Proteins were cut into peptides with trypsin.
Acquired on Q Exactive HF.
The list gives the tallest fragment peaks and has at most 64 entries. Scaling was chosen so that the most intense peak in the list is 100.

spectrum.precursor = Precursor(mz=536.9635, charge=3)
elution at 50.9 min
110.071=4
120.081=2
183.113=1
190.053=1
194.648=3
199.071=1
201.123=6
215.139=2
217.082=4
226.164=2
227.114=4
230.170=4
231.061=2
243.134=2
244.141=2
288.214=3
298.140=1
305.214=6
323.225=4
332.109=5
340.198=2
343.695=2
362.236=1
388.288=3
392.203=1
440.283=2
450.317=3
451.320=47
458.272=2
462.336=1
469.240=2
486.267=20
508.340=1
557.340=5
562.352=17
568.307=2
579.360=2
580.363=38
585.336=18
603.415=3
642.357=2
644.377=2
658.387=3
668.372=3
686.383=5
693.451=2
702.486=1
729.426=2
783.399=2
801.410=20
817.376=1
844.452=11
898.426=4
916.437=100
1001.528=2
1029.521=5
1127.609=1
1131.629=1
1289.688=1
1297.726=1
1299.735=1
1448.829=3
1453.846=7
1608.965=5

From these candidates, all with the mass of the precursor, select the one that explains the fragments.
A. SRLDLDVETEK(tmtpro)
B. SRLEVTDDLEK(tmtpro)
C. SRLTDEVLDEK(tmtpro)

The peptide is SRLEVTDDLEK(tmtpro) (B). How many b and y ions does each candidate match? 6 for A, 12 for B and 7 for C.

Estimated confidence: very high, 99%
Peaks accounted for: 916.437 (b8); 451.320 (y1); 580.363 (y2); 801.410 (b7); 486.267 (b4); 585.336 (b5); 562.352 (y2-H2O); 305.214 (whole tag); 201.123 (internal-VT); 557.340 (a5); 332.109 (internal-TDD); 686.383 (b6); 1029.521 (b9); 217.082 (internal-TD); 227.114 (b2-NH3); 898.426 (b8-H2O); 668.372 (b6-H2O); 658.387 (a6); 226.164 (y1++); 244.141 (b2); 243.134 (internal-LE); 458.272 (a4); 693.451 (y3); 215.139 (internal-LE-CO); 469.240 (b4-NH3); 1001.528 (a9); 343.695 (b6++); 231.061 (internal-DD); 568.307 (b5-NH3); 340.198 (b3-NH3); 783.399 (b7-H2O); 183.113 (internal-VT-H2O); 199.071 (internal-TD-H2O); 392.203 (b7-H2O++)